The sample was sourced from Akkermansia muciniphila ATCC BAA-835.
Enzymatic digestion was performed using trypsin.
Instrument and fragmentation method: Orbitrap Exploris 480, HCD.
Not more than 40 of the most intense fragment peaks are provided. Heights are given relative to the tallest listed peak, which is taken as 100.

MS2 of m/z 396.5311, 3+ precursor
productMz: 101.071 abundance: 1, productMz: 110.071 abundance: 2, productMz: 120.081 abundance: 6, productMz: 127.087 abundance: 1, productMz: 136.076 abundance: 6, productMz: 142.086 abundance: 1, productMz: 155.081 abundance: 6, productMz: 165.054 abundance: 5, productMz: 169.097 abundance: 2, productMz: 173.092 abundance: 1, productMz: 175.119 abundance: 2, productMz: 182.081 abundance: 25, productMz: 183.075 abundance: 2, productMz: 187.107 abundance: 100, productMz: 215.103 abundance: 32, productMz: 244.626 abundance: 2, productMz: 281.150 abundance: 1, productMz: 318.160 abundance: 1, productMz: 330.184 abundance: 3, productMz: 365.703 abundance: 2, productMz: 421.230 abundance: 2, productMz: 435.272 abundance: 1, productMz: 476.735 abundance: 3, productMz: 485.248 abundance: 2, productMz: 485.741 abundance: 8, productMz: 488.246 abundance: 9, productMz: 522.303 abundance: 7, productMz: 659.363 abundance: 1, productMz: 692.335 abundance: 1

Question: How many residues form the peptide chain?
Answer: 10 residues.

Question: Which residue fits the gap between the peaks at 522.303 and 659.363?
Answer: The difference is 137.060, which corresponds to histidine (H), residue mass 137.059.

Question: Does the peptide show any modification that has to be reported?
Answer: No modification to report.

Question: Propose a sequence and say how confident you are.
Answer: EAQEAHSFIR
Match confidence: 0.99

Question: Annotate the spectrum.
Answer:
ion	m/z
y1	175.119
y3	435.272
y4	522.303
y5	659.363
y5(2+)	330.184
y6(2+)	365.703
y8-H2O(2+)	485.248
y8-NH3(2+)	485.741
b2-H2O	183.075
a2	173.092
imm(Q)	101.071
imm(H)	110.071
imm(F)	120.081

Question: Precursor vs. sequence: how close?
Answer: The error is -1.4 ppm relative to the theoretical m/z of 396.5316.

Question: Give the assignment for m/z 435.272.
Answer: m/z 435.272 = y3; the last 3 residues (FIR), charge 1+.